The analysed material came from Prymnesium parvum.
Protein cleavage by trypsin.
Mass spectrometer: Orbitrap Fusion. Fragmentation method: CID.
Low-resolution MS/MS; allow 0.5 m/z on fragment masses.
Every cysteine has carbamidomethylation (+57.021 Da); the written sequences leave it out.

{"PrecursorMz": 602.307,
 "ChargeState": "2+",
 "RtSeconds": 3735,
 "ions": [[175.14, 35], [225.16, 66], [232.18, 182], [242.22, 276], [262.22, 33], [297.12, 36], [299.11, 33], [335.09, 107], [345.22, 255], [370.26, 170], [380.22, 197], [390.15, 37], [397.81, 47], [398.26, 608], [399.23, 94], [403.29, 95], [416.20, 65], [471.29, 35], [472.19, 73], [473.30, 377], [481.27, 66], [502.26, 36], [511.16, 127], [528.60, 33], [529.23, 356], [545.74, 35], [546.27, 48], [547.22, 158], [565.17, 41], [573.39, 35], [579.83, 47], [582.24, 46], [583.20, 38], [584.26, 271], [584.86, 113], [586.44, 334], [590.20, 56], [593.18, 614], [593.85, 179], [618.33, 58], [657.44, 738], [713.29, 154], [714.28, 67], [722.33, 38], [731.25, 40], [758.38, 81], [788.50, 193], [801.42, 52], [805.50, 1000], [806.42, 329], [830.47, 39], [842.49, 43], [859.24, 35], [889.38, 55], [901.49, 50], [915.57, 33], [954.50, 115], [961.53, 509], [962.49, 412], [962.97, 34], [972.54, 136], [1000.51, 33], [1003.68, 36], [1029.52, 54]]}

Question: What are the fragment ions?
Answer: 175.14 -> y1; 232.18 -> y2; 297.12 -> b3-H2O; 345.22 -> y3; 398.26 -> b4-H2O; 416.20 -> b4; 473.30 -> y4; 502.26 -> y9 2+; 529.23 -> b5-H2O; 547.22 -> b5; 586.44 -> y5; 593.18 -> prec-H2O 2+; 618.33 -> b6; 657.44 -> y6; 713.29 -> b7-H2O; 731.25 -> b7; 788.50 -> y7; 842.49 -> b8-NH3; 954.50 -> b9-H2O; 972.54 -> b9; 1003.68 -> y9; 1029.52 -> b10

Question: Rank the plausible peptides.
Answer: EANTMALQLGR, probability 0.99

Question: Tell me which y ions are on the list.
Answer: y1, y2, y3, y4, y5, y6, y7 and y9.

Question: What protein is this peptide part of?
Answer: Kinesin motor domain-containing protein (AB1Y20_009661, A0AB34K2N5), residues 1012 to 1022.

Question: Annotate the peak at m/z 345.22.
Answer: The peak at m/z 345.22 is y3: the last 3 residues (LGR), charge 1+.